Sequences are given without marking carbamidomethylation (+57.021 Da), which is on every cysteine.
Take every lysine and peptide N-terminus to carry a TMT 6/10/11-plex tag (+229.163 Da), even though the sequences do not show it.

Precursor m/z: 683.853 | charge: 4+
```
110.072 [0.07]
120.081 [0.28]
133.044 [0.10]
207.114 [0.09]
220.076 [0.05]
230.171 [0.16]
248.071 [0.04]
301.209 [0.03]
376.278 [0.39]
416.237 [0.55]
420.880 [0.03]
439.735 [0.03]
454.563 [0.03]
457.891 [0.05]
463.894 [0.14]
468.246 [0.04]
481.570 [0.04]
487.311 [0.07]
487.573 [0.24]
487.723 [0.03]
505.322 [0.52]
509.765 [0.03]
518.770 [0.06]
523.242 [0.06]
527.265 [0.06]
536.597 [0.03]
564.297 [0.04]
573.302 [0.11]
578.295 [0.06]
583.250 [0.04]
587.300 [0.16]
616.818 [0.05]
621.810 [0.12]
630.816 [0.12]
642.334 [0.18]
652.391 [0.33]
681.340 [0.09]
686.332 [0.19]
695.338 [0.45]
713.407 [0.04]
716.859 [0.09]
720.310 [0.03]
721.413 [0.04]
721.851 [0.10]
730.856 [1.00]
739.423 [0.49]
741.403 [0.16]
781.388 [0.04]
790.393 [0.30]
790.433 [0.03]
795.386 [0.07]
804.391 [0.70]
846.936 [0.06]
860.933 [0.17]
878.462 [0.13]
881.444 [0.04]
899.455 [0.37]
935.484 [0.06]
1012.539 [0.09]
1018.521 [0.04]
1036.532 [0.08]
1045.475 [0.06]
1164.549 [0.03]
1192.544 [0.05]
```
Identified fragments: imm. H at 110.072; imm. F at 120.081; imm. C(cam) at 133.044; internal-CS-CO at 220.076; intact tag at 230.171; internal-CS at 248.071; b1 at 301.209; y1 at 376.278; b2 at 416.237; b10^3+ at 420.880; b6^2+ at 439.735; b11^3+ at 463.894; b7^2+ at 468.246; y2-H2O at 487.311; b12^3+ at 487.573; y2 at 505.322; b8-H2O^2+ at 509.765; b8^2+ at 518.770; b13^3+ at 536.597; b9-H2O^2+ at 578.295; b9^2+ at 587.300; b10-H2O^2+ at 621.810; b10^2+ at 630.816; b4 at 642.334; y3 at 652.391; b11-H2O^2+ at 686.332; b11^2+ at 695.338; a5 at 713.407; y4-H2O at 721.413; b12-H2O^2+ at 721.851; b12^2+ at 730.856; y4 at 739.423; b5 at 741.403; b13-H2O^2+ at 795.386; b13^2+ at 804.391; b14^2+ at 860.933; b6 at 878.462; y5-H2O at 881.444; y5 at 899.455; b7 at 935.484; y6 at 1012.539; b8-H2O at 1018.521; b8 at 1036.532
Top hit: ADPEVHGTHSEAFIICSFEK
Probability: 99%
Mods: only the fixed ones
Calculated monoisotopic mass: 2731.3681 Da
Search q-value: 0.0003
Protein match: Phosphoenolpyruvate carboxykinase (ATP) (pckA, B8FZX0)
Location: 149-168
Neutral mass: 2731.383 Da
Order taken from the database: P3-E4

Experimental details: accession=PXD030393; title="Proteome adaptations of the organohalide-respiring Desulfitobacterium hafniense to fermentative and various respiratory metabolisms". The sample under study is from Desulfitobacterium hafniense DCB-2. The sample: strain: DCB-2; material: cells; extract: OFF-Gel peptide fraction; fraction: 03. Digestion of the proteins employed trypsin. Fragmentation was carried out by HCD, with Orbitrap Fusion Lumos as the instrument.